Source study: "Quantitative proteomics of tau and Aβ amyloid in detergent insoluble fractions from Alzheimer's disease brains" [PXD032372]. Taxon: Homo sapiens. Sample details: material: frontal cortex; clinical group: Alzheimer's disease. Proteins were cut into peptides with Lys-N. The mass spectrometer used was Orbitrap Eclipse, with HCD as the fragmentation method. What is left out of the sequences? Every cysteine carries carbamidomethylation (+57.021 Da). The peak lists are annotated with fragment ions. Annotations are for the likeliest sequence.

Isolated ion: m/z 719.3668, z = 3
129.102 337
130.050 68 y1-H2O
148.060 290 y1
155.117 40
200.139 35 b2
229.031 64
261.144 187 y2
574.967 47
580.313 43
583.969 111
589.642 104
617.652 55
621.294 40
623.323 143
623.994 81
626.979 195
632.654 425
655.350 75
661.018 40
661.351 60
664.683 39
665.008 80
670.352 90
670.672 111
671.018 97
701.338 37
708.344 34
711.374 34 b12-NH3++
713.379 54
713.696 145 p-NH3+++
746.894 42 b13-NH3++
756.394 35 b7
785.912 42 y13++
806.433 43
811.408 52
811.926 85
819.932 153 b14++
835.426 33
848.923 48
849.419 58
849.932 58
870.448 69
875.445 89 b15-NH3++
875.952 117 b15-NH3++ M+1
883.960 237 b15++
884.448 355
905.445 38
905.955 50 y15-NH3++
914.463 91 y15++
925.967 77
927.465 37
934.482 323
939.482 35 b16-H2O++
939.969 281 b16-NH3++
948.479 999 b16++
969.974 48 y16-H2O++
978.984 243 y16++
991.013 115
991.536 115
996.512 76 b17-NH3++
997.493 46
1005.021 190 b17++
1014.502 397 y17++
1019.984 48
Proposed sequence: KAEEQAVRQRELAEQELE
Probability: 99%
Other possibilities: n/a
Mods: none; Monoisotopic mass: 2155.0869 Da; Bond coverage: 9 of 17; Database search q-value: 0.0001; From protein: Plectin (PLEC, Q15149); Residues: 1815-1832; Order not fixed by the main ion series: E4-Q5, A6-V7, R8-E14